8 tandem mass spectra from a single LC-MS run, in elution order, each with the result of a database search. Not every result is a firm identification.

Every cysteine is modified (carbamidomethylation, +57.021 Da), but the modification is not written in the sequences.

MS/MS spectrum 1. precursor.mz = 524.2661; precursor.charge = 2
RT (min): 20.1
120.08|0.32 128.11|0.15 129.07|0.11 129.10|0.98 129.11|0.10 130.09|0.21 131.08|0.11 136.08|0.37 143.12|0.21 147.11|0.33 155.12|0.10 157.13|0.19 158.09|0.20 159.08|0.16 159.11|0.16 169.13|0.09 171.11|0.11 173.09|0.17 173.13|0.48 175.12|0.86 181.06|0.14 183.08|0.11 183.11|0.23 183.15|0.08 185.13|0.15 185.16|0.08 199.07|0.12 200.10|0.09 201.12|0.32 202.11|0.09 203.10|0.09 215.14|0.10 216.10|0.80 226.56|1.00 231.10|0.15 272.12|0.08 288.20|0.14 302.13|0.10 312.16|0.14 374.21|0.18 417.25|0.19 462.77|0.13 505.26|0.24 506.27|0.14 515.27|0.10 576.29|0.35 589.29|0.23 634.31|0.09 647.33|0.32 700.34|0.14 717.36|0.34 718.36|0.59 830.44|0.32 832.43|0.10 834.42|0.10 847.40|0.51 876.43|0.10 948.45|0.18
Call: VTEAAAMAAGR (0.99)
Formula: C42H74N14O15S; Mass error: -0.2 ppm; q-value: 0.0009; Precursor neutral mass: 1046.518 Da; Order not fixed by the main ion series: A8-G10
Annotation:
immonium R	129.11
y1-NH3	158.09
a2	173.13
y1	175.12
b2-H2O	183.11
int(AAG)	200.10
b2	201.12
int(EAA)	272.12
int(TEA)	302.13
b3-H2O	312.16
y4	374.21
y5	505.26
parent-H2O²⁺	515.27
y6	576.29
y7	647.33
y8	718.36
y9	847.40
y10	948.45

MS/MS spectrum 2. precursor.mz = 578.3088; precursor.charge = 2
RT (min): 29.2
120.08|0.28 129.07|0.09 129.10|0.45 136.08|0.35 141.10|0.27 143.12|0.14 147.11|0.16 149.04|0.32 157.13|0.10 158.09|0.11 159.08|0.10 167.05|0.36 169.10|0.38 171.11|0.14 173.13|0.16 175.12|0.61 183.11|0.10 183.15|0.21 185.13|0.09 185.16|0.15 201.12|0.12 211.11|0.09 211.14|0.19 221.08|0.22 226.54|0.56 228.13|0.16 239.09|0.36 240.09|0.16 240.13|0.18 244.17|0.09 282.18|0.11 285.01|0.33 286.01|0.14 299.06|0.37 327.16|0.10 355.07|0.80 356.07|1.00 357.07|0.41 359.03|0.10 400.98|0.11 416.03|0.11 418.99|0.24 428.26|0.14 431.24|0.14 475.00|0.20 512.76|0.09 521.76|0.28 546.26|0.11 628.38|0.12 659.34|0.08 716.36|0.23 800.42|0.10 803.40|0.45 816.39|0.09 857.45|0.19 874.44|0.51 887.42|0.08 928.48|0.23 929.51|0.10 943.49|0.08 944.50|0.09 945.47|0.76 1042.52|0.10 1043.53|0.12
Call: LNAGGDTVPGVR (0.99)
Formula: C48H82N16O17; Mass error: -1.2 ppm; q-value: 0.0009; Precursor neutral mass: 1154.603 Da; Order not fixed by the main ion series: G5-D6, T7-V8, P9-V11
Annotation:
y1-NH3	158.09
y1	175.12
b2-NH3	211.11
b2	228.13
y4	428.26
y11-H2O²⁺	512.76
y11²⁺	521.76
y6	628.38
y8	800.42
y9	857.45
y10	928.48
y11	1042.52
y11+i	1043.53

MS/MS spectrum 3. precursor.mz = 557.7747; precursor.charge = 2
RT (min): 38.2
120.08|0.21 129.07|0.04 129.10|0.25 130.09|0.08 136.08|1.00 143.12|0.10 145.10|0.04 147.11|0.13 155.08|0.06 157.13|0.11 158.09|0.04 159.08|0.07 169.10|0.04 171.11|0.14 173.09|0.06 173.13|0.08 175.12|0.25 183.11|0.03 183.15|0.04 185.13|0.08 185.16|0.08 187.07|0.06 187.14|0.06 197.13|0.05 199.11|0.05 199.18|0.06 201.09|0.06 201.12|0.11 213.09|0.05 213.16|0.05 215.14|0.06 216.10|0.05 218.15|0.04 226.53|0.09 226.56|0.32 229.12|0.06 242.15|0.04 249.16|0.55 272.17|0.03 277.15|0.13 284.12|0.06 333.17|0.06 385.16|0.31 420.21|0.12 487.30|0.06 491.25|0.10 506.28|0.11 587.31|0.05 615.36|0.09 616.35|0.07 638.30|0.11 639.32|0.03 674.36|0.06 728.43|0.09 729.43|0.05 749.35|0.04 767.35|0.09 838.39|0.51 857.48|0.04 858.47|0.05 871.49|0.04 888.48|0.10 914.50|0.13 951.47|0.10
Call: YLAEFASGEK (0.99)
Formula: C51H75N11O17; Mass error: +0.5 ppm; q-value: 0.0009; Precursor neutral mass: 1113.535 Da; Order not fixed by the main ion series: G8-E9
Annotation:
immonium F	120.08
y1-H2O	129.10
y1-NH3	130.09
immonium Y	136.08
y1	147.11
int(LA-CO)	157.13
int(AS)	159.08
int(AE-CO)	173.09
int(LA)	185.13
int(GE)	187.07
int(AE)	201.09
int(ASG)	216.10
a2	249.16
b2	277.15
y3	333.17
y4	420.21
y5	491.25
y6	638.30
y7-H2O	749.35
y7	767.35
y8	838.39
y9	951.47

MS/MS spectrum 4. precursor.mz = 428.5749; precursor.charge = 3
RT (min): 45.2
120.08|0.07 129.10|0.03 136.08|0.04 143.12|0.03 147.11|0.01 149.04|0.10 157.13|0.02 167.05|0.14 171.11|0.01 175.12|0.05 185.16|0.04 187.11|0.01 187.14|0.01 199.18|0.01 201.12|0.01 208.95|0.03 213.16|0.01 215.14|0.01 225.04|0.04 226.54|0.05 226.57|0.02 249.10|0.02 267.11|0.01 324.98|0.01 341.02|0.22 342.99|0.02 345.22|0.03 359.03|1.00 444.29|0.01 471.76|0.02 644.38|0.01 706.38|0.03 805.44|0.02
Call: VIEHVDFVAVR (0.90)
Formula: C59H94N16O16; Mass error: -0.4 ppm; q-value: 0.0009; Precursor neutral mass: 1282.703 Da; Order not fixed by the main ion series: V1-I2, H4-V5, D6-F7, A9-V10
Annotation:
immonium F	120.08
y1	175.12
a2	185.16
b2	213.16
y3	345.22
y4	444.29
y8²⁺	471.76
y6	706.38

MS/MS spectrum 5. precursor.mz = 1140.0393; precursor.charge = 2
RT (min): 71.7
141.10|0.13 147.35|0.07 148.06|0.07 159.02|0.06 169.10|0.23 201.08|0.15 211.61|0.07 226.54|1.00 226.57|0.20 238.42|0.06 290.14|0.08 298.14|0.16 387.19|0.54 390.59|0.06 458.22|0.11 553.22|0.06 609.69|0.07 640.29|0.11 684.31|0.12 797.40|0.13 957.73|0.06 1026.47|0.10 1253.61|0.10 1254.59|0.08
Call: AAEDPSILAGGAAEPAAAEEAPAEA (0.90)
Formula: C96H151N25O39; Mass error: +1.7 ppm; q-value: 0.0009; Precursor neutral mass: 2278.064 Da; Order not fixed by the main ion series: A1-I7, A9-E14, P15-E20, A23-A25
Annotation:
y2-H2O	201.08
y3	290.14
int(AEP)	298.14
y4	387.19
y5	458.22
b6-H2O	553.22
b7	684.31
b8	797.40
y11	1026.47
b14	1253.61

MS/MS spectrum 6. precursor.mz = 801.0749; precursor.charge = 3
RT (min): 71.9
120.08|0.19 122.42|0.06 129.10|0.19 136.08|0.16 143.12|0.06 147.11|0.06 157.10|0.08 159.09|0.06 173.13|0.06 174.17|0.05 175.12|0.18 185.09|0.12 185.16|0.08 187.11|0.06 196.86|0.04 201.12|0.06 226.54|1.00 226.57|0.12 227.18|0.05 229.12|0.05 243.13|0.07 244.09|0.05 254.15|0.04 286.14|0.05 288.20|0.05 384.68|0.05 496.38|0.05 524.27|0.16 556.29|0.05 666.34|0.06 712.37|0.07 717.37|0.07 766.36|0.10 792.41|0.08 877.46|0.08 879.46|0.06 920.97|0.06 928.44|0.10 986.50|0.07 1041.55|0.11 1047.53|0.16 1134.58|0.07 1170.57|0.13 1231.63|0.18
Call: ALAHYGVTDLEPSPALEEAVYR (0.90)
Formula: C108H165N27O35; Mass error: +2.8 ppm; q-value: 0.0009; Precursor neutral mass: 2400.203 Da; Order not fixed by the main ion series: A1-Y5, G6-V7, T8-D9, P14-A15, E17-Y21
Annotation:
immonium Y	136.08
y1	175.12
y9²⁺	524.27
b5	556.29
b7	712.37
b14-H2O²⁺	717.37
y6	766.36
y7	879.46
b9	928.44
b10	1041.55
y9	1047.53
y10	1134.58
b11	1170.57
y11	1231.63

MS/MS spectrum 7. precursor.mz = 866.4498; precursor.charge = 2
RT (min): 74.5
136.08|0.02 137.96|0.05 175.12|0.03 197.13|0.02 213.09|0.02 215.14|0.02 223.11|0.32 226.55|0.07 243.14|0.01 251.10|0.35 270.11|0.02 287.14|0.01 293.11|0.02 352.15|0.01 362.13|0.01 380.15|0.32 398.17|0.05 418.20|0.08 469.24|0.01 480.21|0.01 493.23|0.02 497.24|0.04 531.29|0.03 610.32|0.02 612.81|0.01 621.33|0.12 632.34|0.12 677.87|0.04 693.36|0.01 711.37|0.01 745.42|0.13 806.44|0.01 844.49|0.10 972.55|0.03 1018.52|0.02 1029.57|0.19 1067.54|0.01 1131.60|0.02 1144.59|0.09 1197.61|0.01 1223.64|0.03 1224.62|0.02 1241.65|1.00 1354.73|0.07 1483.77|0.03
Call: LMNELLDASNGLGASVK (0.60)
Precursor neutral mass: 1730.885 Da
Annotation:
y8	745.42
y11	1018.52
y12	1131.60
Looks chimeric with: SYELPDGQVITIGGER/2 at m/z 867.44, with y1 175.12, b2 251.10, b3 380.15, y4 418.20, b4 493.23, y5 531.29, y6 632.34, y8 844.49, y9 972.55, y10 1029.57, y11 1144.59, y12 1241.65, y13 1354.73, y14 1483.77

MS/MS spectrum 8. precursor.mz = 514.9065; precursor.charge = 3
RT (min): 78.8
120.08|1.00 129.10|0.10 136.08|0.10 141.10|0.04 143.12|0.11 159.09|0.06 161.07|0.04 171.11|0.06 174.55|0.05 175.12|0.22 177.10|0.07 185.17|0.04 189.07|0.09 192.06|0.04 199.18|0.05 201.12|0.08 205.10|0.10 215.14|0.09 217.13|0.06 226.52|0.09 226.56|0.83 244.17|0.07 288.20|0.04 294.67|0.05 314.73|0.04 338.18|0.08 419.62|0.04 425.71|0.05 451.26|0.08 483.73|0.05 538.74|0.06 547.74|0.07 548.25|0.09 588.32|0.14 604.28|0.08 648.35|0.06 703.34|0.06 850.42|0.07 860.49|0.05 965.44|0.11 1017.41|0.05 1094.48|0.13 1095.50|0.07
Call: FGMLEDFDHLYR (0.99)
Formula: C71H99N17O20S; Mass error: +0.2 ppm; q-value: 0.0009; Precursor neutral mass: 1541.698 Da; Order not fixed by the main ion series: F1-G2
Annotation:
immonium F	120.08
immonium Y	136.08
int(GM-CO)	161.07
y1	175.12
a2	177.10
int(GM)	189.07
b2	205.10
y4²⁺	294.67
y2	338.18
y6²⁺	425.71
y3	451.26
y8-H2O²⁺	538.74
y8²⁺	547.74
y8²⁺+i	548.25
y4	588.32
y9²⁺	604.28
y5	703.34
y6	850.42
y7	965.44
y8	1094.48

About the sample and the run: Proteins recovered from the wall material of a royal tomb were analysed by metaproteomics, without prior assumptions, to identify proteins and their taxonomic origins and so reconstruct the materials used in consecration rituals. One wall sample was prepared with short or long SDS-PAGE migration, with or without cysteine-modifying reagents. Sample details: material: tomb wall material. Digestion protease: trypsin. Data were collected with HCD fragmentation on Orbitrap Exploris 480.